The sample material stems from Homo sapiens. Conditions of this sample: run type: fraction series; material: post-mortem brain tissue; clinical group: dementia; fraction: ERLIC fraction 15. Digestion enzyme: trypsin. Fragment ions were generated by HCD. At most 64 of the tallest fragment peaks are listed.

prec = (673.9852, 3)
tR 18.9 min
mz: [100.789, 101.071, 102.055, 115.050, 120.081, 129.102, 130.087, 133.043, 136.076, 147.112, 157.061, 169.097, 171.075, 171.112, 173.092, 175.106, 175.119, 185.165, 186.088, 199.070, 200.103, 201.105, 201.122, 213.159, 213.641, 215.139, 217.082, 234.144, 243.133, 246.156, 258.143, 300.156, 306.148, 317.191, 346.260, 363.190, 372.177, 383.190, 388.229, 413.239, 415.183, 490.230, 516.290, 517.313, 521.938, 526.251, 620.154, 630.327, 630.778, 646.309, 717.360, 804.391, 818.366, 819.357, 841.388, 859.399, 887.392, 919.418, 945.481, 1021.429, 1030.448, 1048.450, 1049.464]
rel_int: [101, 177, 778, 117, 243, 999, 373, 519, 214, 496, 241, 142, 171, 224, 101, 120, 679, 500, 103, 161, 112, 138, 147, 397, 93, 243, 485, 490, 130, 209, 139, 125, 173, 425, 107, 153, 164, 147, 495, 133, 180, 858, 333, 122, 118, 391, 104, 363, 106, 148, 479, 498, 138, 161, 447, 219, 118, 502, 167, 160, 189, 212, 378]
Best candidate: [+42.0106]-KIEESETIEDSSNQAAAR [99%]
PTMs: acetylation on the N-terminus
Elemental formula: C81H134N24O36
Calculated mass: 2018.9393 Da
Precursor error: -2.7 ppm
Protein match: Oxidation resistance protein 1 (OXR1, Q8N573)
Location: 633-650
Order not shown by the fragments: I2-E3, E4-T7
Interpreted peaks: Imm-Q (101.071); Imm-E (102.055); b1 (171.112); y1 (175.119); y2 (246.156); y3 (317.191); internal-IEE (372.177); y4 (388.229); b3 (413.239); y5 (516.290); y6 (630.327); y7 (717.360); y8 (804.391); b7-H2O (841.388); b7 (859.399); y9 (919.418); y10-H2O (1030.448); y10 (1048.450)